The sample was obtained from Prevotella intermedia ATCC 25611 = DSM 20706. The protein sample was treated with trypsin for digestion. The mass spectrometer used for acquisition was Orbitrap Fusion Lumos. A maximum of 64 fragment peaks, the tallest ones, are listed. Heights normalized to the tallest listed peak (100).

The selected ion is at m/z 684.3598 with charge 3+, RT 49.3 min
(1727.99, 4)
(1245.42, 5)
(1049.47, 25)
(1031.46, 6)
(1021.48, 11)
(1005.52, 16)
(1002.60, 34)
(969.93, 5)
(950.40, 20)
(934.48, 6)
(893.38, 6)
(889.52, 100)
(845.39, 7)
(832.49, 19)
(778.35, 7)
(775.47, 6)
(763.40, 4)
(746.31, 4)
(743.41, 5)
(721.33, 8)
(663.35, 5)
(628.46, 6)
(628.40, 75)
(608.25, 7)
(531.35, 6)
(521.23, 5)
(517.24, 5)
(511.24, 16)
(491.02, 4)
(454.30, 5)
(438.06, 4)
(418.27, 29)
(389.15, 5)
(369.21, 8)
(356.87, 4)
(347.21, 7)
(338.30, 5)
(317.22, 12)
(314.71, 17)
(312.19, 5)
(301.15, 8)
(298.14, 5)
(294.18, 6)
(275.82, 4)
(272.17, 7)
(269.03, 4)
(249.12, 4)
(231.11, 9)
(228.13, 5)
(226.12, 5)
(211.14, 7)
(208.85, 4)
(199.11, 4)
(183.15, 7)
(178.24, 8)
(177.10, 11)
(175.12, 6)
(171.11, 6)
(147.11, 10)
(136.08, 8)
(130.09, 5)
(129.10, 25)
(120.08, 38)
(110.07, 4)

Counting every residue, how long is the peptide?
Residue count: 20.

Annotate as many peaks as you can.
120.08 imm. F | 129.10 y1-18 | 130.09 y1-17 | 147.11 y1 | 171.11 int. LG | 177.10 a2 | 183.15 int. PI-28 | 211.14 int. PI | 228.13 int. LGG | 294.18 int. PIT-18 | 312.19 int. PIT | 314.71 y6^2 | 317.22 y3 | 369.21 int. PITG | 389.15 int. DC[Carbamidomethyl]L | 418.27 y4 | 517.24 int. KDC[Carbamidomethyl]L | 531.35 y5 | 608.25 b5 | 628.40 y6 | 721.33 b6 | 775.47 y7 | 778.35 b7 | 832.49 y8 | 889.52 y9 | 893.38 b8 | 950.40 b9 | 1002.60 y10 | 1021.48 a10 | 1031.46 b10-18 | 1049.47 b10

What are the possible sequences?
GFKDC[Carbamidomethyl]LGN[Deamidated]GVLGGFPITGLK
Certainty: firm, 99%

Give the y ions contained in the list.
y1, y3, y4, y5, y6, y7, y8, y9 and y10.